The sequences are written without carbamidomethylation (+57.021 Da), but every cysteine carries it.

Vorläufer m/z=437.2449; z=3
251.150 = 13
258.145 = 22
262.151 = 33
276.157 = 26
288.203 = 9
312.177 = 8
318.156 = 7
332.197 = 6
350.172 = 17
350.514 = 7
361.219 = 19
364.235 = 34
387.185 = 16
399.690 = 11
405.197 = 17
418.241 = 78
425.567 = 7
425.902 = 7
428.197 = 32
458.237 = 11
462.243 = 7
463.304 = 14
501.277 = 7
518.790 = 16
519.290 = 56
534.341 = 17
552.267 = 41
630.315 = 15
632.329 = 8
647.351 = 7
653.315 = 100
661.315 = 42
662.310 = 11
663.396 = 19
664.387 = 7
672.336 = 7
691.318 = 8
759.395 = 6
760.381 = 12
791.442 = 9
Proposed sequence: LLHVAEQTGVSR
How sure: 99%
Alternative assignments: nothing close
Modified residues: none | Calculated mass: 1308.7150 Da | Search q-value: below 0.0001 | Species: Myxococcus xanthus
Explained peaks: 258.15 [internal-TGV], 262.15 [y2], 332.20 [b6^2+], 361.22 [y3], 364.24 [b3], 418.24 [y4], 463.30 [b4], 501.28 [y5-H2O], 519.29 [y5], 534.34 [b5], 647.35 [y6], 791.44 [b7]

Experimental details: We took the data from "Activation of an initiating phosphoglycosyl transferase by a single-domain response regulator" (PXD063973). The biological material was derived from Myxococcus xanthus DK 1622. Sample conditions: strain: DK1622 background; material: cells. Proteolytic enzyme: trypsin. Run on Orbitrap Exploris 480, fragmented with HCD.